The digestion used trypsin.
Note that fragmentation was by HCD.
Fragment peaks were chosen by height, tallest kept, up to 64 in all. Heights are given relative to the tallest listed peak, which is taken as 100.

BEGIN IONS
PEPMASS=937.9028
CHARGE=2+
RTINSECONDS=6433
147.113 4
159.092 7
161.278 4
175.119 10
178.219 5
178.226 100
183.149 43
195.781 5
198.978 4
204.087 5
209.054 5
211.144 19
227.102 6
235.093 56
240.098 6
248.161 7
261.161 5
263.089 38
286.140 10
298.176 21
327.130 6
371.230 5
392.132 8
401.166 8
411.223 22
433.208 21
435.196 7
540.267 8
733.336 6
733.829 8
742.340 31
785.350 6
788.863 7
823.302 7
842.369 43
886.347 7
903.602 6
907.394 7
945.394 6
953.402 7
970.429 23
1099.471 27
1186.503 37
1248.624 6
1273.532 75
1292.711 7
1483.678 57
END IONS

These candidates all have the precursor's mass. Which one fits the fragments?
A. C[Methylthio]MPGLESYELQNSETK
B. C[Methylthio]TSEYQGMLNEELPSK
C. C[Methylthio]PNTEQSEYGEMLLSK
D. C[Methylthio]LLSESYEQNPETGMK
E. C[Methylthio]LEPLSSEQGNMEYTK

Answer: E

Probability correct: 0.99
Identified fragments: 147.113 y1+; 183.149 int(PL-CO); 211.144 int(PL); 227.102 int(EP); 235.093 a2+; 248.161 y2+; 263.089 b2+; 298.176 int(PLS); 392.132 b3+; 411.223 y3+; 540.267 y4+; 733.336 y13-H2O++; 733.829 y13-NH3++; 742.340 y13++; 785.350 y6+; 842.369 y7+; 953.402 y8-NH3+; 970.429 y8+; 1099.471 y9+; 1186.503 y10+; 1273.532 y11+; 1483.678 y13+